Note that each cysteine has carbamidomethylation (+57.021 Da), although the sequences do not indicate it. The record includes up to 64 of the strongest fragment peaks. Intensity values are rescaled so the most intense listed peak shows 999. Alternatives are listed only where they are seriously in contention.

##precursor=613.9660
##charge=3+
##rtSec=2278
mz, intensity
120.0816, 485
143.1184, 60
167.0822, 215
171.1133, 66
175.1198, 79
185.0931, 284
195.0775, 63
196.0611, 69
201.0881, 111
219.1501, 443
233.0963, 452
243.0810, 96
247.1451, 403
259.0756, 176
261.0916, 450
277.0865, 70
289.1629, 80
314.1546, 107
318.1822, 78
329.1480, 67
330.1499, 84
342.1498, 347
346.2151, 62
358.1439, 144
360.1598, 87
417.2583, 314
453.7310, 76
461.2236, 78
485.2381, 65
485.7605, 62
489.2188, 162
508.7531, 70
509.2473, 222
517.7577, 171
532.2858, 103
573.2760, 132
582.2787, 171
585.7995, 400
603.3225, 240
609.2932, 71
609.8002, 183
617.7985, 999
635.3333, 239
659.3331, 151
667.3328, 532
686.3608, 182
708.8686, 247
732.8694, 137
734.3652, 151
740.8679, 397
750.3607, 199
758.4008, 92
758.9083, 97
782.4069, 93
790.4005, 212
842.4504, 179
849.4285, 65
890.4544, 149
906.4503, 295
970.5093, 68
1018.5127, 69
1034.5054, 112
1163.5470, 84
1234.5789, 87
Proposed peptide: EMVFVAEQGVM[Oxidation]ADKNR
Posterior probability: 0.99
Mods: oxidation on M11
Theoretical neutral mass: 1838.8655 Da
Cleavages seen: 14 of 15
Source protein: SH3 domain-binding protein 5-like (SH3BP5L, Q7L8J4)
Location: 149-164
Protein's organism: Homo sapiens
Precursor neutral mass: 1838.876 Da
Fragment annotation: 175.12 [y1] | 289.16 [y2] | 417.26 [y3] | 532.29 [y4] | 603.32 [y5] | 750.36 [y6] | 849.43 [y7] | 906.45 [y8] | 453.73 [y8 2+] | 1034.51 [y9] | 517.76 [y9 2+] | 1163.55 [y10] | 582.28 [y10 2+] | 1234.58 [y11] | 617.80 [y11 2+] | 667.33 [y12 2+] | 740.87 [y13 2+] | 790.40 [y14 2+] | 261.09 [b2] | 360.16 [b3] | 686.36 [y6-CH4SO] | 842.45 [y8-CH4SO] | 970.51 [y9-CH4SO] | 485.76 [y9-CH4SO 2+] | 508.75 [y9-H2O 2+] | 509.25 [y9-NH3 2+] | 573.28 [y10-H2O 2+] | 585.80 [y11-CH4SO 2+] | 635.33 [y12-CH4SO 2+] | 708.87 [y13-CH4SO 2+] | 758.40 [y14-CH4SO 2+] | 243.08 [b2-H2O] | 342.15 [b3-H2O] | 489.22 [b4-H2O] | 233.10 [a2] | 143.12 [internal-VA-CO] | 171.11 [internal-VA] | 201.09 [internal-AE] | 219.15 [internal-VF-CO] | 247.15 [internal-VF] | 318.18 [internal-FVA] | 329.15 [internal-AEQ] | 346.22 [internal-VFV] | 120.08 [Imm-F] | 758.91 [y14-CH4SO 2+ M+1]

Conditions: Sample source (organism): Homo sapiens. Proteins were proteolysed with trypsin. These are HCD spectra.